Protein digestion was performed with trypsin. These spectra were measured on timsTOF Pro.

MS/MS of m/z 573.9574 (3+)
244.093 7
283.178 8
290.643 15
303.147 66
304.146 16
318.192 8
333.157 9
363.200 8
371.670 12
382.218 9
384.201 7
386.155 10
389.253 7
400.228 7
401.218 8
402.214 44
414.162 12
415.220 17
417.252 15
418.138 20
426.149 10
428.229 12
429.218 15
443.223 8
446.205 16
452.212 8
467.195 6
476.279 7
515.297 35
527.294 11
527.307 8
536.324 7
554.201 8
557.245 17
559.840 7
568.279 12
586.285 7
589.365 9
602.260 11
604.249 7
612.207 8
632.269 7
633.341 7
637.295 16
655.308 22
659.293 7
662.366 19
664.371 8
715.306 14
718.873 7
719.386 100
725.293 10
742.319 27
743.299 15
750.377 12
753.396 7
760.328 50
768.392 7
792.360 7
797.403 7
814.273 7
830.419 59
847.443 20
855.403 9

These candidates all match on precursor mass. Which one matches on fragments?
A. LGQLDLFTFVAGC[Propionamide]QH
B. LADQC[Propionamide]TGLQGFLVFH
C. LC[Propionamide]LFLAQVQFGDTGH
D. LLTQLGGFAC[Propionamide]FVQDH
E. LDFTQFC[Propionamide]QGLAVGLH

Choose B, LADQC[Propionamide]TGLQGFLVFH. How many b and y ions match? 0 for A, 8 for B, 1 for C, 0 for D and 0 for E.

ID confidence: 0.99
Matched peaks: y2 303.15, y3 402.21, y4 515.30, y5 662.37, y6 719.39, y7 847.44, b5 602.26, b7 760.33, y3-H2O 384.20, y7-NH3 830.42, b7-H2O 742.32, b7-NH3 743.30, b8-H2O 855.40, prec-NH3^3 568.28, internal DQ 244.09, internal QGF 333.16, internal GFLV 417.25, internal DQC[Propionamide] 418.14, internal C[Propionamide]TGL 446.21